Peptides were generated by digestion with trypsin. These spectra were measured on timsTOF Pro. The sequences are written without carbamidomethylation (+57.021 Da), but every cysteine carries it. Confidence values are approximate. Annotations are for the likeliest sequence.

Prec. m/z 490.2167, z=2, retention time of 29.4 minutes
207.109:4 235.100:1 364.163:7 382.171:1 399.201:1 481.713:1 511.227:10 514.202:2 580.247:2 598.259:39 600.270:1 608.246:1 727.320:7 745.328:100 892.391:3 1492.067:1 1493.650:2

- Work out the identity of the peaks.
  364.163 [y3], 511.227 [y4], 598.259 [y5], 745.328 [y6], 892.391 [y7], 382.171 [b3], 580.247 [y5-H2O], 727.320 [y6-H2O], 207.109 [a2]

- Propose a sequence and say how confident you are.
  SFFSFCGK, 99%

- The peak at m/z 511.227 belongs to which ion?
  At m/z 511.227: y4, corresponding to the last 4 residues (FCGK), charge 1+.

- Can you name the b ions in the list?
  b3.

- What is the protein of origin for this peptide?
  RRM domain-containing protein (PDIGIT_LOCUS13774, A0A9W4XR55), residues 21 to 28.

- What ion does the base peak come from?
  The ion observed at m/z 745.328 is y6. It represents the last 6 residues (FSFCGK), charge 1+.